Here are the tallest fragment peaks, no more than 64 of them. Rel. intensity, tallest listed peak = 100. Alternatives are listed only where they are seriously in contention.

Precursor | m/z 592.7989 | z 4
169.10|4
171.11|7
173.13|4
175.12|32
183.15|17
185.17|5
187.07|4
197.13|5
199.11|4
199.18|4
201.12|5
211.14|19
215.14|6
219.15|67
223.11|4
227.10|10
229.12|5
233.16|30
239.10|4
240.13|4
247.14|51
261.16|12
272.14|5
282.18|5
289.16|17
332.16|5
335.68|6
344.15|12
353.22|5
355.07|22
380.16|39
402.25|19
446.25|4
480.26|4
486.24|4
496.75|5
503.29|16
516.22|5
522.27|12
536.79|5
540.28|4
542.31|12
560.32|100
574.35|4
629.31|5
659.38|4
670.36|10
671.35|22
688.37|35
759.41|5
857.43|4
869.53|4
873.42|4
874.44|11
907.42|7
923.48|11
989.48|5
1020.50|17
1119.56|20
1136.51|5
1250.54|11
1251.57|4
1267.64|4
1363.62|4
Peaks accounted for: 560.32 is y5; 219.15 is a2; 247.14 is b2; 688.37 is y6; 175.12 is y1; 233.16 is internal FI-CO; 671.35 is y6-NH3; 1119.56 is b10; 402.25 is y3; 289.16 is y2; 503.29 is y4; 261.16 is internal FI; 344.15 is internal LDD; 542.31 is y5-H2O; 874.44 is y8; 670.36 is y6-H2O; 171.11 is internal IG; 335.68 is y6-H2O++; 215.14 is internal TL; 759.41 is y7; 229.12 is internal LD; 272.14 is y2-NH3; 332.16 is internal SPF; 201.12 is internal LD-CO; 197.13 is internal TL-H2O; 857.43 is b8-H2O; 187.07 is internal DA
Possible identities:
1) VFIGAYHSPFFLDDAQGTLNR: 99%
Chemical formula: C110H158N28O31
Intensity explained: 65%
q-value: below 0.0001
Source protein: Lipoprotein (MXAN_7039, Q1CWS1)
Residues: 566-586
Taxon: Myxococcus xanthus
Neutral mass: 2367.166 Da

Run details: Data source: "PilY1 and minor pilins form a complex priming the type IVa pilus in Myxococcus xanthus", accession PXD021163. Organism(s): Myxococcus xanthus DK 1622. Conditions of this sample: strain: DK1622 derivative. The protease here was trypsin. The instrument was Q Exactive.